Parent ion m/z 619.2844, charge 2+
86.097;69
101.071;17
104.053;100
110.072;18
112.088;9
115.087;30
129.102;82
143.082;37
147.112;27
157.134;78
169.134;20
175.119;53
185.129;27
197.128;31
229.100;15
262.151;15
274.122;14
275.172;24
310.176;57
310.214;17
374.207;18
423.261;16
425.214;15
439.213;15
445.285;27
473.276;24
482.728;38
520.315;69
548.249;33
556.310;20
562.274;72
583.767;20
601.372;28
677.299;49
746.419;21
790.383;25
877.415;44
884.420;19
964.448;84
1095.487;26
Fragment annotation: immonium M (104.053) | y8 (964.448) | y4 (562.274) | immonium L/I (86.097) | y1 (175.119) | y5 (677.299) | y7 (877.415) | y8²⁺ (482.728) | b2 (143.082) | y9²⁺ (548.249) | a2 (115.087) | y9 (1095.487) | y6 (790.383) | y10²⁺ (583.767) | immonium H (110.072) | y2 (262.151) | y7²⁺ (439.213) | y3 (425.214) | b3 (274.122) | immonium R-NH3 (112.088)
What it could be: {"AAMSSIDHYSR": "very strong, 99%"}
Elemental formula: C51H80N16O18S
Monoisotopic mass: 1236.5557 Da
Mass error: -1.2 ppm
Bonds covered: 10 of 10
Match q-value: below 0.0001
Observed mass: 1236.554 Da

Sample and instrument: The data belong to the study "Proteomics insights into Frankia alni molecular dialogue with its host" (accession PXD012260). Organism: Frankia alni ACN14a. The sample: strain: ACN14a. Digest: trypsin. Mass spectrometer: Q Exactive.